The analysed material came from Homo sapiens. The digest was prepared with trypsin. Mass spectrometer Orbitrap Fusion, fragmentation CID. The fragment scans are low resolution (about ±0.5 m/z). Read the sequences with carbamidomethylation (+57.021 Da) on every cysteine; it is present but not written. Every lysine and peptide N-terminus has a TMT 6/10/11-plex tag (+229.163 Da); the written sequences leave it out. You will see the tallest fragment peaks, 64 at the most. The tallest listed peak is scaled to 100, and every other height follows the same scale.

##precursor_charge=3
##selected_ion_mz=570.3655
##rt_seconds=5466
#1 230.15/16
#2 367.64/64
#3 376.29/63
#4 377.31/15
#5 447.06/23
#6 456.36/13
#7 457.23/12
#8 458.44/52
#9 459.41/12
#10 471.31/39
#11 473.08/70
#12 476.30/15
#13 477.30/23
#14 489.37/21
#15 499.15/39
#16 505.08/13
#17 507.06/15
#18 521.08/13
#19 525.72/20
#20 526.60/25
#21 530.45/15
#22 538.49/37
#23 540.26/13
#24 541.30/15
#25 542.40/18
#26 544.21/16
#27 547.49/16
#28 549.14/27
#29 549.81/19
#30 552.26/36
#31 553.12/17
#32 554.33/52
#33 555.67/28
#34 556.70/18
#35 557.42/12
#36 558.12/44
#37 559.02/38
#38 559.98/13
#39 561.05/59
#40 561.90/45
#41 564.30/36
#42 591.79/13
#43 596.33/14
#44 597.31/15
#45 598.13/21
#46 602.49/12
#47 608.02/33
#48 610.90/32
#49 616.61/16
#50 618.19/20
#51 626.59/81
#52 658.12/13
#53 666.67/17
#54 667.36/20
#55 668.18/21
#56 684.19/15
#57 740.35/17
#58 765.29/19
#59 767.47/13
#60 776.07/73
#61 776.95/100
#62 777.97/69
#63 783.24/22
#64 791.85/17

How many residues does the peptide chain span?
Its length is 8 residues.

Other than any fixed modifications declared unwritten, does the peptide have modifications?
Nope.

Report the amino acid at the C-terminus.
Lysine, i.e. K.

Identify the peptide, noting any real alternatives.
1. IDKEYLLK	99%

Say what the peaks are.
376.29 y1, 489.37 y2, 602.49 y3, 626.59 y6^2+, 684.19 y7^2+, 458.44 b2, 473.08 b4^2+, 554.33 b5^2+, 610.90 b6^2+, 667.36 b7^2+, 471.31 y2-H2O, 377.31 y1 13C, 459.41 b2 13C